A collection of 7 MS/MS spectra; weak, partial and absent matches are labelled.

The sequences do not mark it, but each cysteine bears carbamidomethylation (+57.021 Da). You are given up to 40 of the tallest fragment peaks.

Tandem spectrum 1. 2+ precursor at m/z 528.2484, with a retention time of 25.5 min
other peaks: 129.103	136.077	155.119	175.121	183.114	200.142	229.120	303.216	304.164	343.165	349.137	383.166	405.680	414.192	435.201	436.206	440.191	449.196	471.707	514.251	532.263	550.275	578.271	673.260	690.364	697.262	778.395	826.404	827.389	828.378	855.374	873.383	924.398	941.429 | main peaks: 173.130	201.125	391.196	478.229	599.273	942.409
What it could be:
- LDN(+0.98)IYSSDK	0.85
- anything else	0.15
PTMs: deamidation on N3
Formula: C45H70N10O19
Organism: Homo sapiens
Measured neutral mass: 1054.482 Da
Marked peaks:
y5 599.273
y8 942.409
a2 201.125
y8-H2O 924.398
y7++ 414.192
y4 436.206
y7 827.389
y1-H2O 129.103
y8++ 471.707
b2 229.120
imm Y 136.077
y7-NH3++ 405.680

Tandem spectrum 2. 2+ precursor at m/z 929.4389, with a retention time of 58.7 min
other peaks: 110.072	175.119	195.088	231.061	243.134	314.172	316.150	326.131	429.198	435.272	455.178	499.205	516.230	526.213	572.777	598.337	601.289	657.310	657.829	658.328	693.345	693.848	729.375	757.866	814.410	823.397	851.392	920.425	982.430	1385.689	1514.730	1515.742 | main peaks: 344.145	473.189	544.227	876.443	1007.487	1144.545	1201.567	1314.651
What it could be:
- DDLEALGHMFMYFLR	0.99
PTMs: none
Formula: C85H124N20O23S2
Measured neutral mass: 1856.863 Da
Marked peaks:
y9 1201.567
y7 1007.487
y8 1144.545
y6 876.443
b4 473.189
b5 544.227
y10 1314.651
b3 344.145
y11 1385.689
y1 175.119
int LEA 314.172
b2 231.061
y8++ 572.777
int LE 243.134
y4 598.337
y11++ M+1 693.848
y11++ 693.345
y13++ 814.410
y5 729.375
b8 851.392
y3 435.272
int GH 195.088
imm H 110.072
y9++ 601.289
y10++ M+1 658.328
a8 823.397
int GHM 326.131
y10++ 657.829
y12 M+1 1515.742
a3 316.150
b5-H2O 526.213
b9 982.430
y12 1514.730
b6 657.310
int DLEA 429.198
y12++ 757.866
b4-H2O 455.178
precursor-H2O++ 920.425
a5 516.230

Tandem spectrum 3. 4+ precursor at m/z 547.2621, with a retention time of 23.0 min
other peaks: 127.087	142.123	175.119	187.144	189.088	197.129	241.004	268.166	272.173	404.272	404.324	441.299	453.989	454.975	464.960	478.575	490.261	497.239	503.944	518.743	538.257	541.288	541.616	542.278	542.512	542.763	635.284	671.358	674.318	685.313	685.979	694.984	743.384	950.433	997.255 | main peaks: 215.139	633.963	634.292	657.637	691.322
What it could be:
- LTASEQAHPQEPAESAHEPR isolated at M+1	0.90
PTMs: none
Formula: C91H141N29O34
Organism: Homo sapiens
Measured neutral mass: 2185.019 Da (M+1 peak)
Marked peaks:
y18+++ 657.637
y17+++ M+1 634.292
y19+++ 691.322
y17+++ 633.963
b2 215.139
a2 187.144
precursor-H2O++++ 542.512
precursor-H2O++++ M+1 542.763
y12++ 674.318
y2 272.173
b2-H2O 197.129
y9++ 497.239
y19++++ 518.743
y17++ 950.433
y1 175.119
b3-H2O 268.166

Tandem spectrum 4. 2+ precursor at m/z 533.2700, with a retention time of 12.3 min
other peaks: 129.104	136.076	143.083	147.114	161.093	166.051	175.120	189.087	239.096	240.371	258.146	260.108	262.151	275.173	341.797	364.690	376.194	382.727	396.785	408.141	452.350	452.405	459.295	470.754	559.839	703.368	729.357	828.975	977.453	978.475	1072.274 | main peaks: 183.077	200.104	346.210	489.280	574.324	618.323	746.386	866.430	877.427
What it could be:
- AQYEDIAQK	0.90
PTMs: none
Formula: C46H72N12O17
Measured neutral mass: 1064.525 Da
Marked peaks:
y7 866.430
b2 200.104
b2-NH3 183.077
y3 346.210
y5 574.324
y6 703.368
y2 275.173
y2-NH3 258.146
y4 459.295
imm Y 136.076
y1-H2O 129.104
int YED 408.141
y1 147.114

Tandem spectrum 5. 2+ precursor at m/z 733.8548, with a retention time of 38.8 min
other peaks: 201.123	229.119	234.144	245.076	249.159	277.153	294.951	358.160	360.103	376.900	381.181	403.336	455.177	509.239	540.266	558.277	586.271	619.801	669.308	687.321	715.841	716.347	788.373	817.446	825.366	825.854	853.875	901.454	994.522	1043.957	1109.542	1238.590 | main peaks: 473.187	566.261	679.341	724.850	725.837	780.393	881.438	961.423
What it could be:
- LDEDLTTLGQM(+15.99)SK	0.99
PTMs: oxidation on M11
Formula: C60H103N15O25S
Organism: Homo sapiens
Measured neutral mass: 1465.695 Da
Marked peaks:
y5 566.261
y8 881.438
y7 780.393
b4 473.187
precursor-H2O++ 724.850
y6 679.341
b2 229.119
b6 687.321
b5 586.271
y9 994.522
b3 358.160
a5 558.277
y4 509.239
int DED 360.103
y10 1109.542
y11++ 619.801
b4-H2O 455.177
y3 381.181
y11 1238.590
b6-H2O 669.308
int DE 245.076
b8 901.454
a2 201.123
b7 788.373
y8-CH4SO 817.446
y2 234.144

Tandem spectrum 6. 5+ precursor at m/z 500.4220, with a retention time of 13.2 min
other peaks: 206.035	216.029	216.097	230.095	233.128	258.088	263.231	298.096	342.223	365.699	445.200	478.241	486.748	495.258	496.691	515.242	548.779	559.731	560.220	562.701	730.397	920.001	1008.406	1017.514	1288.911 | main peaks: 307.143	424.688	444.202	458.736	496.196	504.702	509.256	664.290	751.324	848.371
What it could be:
- GKRPYQEGTPCSQCPSGYHCK isolated at M+1	0.90
PTMs: only the fixed ones
Formula: C103H157N33O34S3
Organism: Homo sapiens
Measured neutral mass: 2497.074 Da (M+1 peak)
Marked peaks:
y7 848.371
b9++ 509.256
y7++ 424.688
y5 664.290
y3 444.202
y6 751.324
y2 307.143
y8++ 504.702
y8-NH3++ 496.196
b8++ 458.736
b10-H2O++ 548.779
int SQ 216.097
y9-NH3++ 560.220
b9 1017.514
b6 730.397
y8 1008.406
b3 342.223
y9-H2O++ 559.731
b6++ 365.699
int HC 298.096

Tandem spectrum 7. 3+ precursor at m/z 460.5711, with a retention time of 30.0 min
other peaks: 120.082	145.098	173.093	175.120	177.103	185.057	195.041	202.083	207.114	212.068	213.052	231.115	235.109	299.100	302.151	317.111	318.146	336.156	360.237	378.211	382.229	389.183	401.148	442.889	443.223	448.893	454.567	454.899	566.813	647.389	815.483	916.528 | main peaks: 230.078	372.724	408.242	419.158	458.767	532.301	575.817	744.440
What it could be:
- N(+0.98)NSFTAPSTVGKR	0.80
- NN(+0.98)SFTAPSTVGKR	0.20
Localization is not certain.
Organism: Homo sapiens
Measured neutral mass: 1378.691 Da
Marked peaks for the first candidate:
y7++ 372.724
y9++ 458.767
b2 230.078
y7 744.440
y8++ 408.242
y11++ 575.817
y10++ 532.301
b3-H2O 299.100
b2-NH3 213.052
y11-H2O++ 566.813
b3 317.111
precursor-NH3+++ 454.899
a2 202.083
precursor-H2O+++ 454.567
y3 360.237
int SF-CO 207.114
b2-H2O 212.068
imm F 120.082
int TA 173.093
y8 815.483
y6 647.389
int TA-CO 145.098
y9 916.528
int SFT-H2O 318.146
int SF 235.109
int SFT 336.156
y1 175.120

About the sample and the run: This one is from Homo sapiens. Proteolysis was carried out with trypsin. Ions fragmented via HCD.